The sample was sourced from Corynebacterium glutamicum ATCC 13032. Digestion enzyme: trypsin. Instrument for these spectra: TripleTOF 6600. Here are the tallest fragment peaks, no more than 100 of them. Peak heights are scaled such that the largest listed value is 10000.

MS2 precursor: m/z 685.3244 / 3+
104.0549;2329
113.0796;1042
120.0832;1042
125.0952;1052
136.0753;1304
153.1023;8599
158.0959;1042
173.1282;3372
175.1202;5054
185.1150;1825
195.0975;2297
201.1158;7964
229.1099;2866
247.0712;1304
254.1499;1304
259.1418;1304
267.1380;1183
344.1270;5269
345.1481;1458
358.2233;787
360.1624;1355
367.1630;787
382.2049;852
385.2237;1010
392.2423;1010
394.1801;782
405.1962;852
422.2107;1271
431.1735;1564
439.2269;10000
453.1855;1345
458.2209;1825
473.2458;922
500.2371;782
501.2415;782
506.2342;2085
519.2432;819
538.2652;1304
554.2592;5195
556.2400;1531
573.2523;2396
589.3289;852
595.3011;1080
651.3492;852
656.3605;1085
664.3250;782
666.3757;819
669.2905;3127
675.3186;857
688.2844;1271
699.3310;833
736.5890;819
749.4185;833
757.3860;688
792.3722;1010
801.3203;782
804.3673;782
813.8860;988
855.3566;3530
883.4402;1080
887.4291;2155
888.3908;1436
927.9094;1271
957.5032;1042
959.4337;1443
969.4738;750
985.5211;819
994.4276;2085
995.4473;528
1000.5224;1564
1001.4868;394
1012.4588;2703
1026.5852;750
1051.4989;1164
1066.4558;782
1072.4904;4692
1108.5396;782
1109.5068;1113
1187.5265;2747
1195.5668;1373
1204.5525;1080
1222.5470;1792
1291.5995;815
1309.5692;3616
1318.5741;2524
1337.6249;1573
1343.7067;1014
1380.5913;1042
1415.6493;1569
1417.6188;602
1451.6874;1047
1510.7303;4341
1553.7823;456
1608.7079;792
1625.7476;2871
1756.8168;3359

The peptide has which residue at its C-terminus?
Arginine, symbol R.

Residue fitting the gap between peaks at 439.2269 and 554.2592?
The difference is 115.0323, which corresponds to aspartate (D), residue mass 115.0269.

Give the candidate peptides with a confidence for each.
1. LSPMDLASLDRWDDYTR	0.99

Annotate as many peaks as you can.
439.2269  y3
344.1270  internal PMD
554.2592  y4
175.1202  y1
1510.7303  y12
1309.5692  y10-NH3
855.3566  y6
173.1282  a2
1756.8168  y14
669.2905  y5
1625.7476  y13
104.0549  imm. M
506.2342  y7++
994.4276  y7-NH3
1222.5470  y9-NH3
360.1624  internal MDL
136.0753  imm. Y
259.1418  y2-NH3
422.2107  y3-NH3
1380.5913  y11-NH3
385.2237  internal LDR
699.3310  y11++
1608.7079  y13-NH3
804.3673  y13-H2O++

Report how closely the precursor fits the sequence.
The calculated m/z is 685.3264, so the error is -3.0 ppm.

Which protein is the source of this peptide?
Polyphosphate kinase PPK2B (ppk2B, Q8NM65), residues 224 to 240.

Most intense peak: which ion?
For m/z 439.2269, the assignment is y3: the last 3 residues (YTR), charge 1+.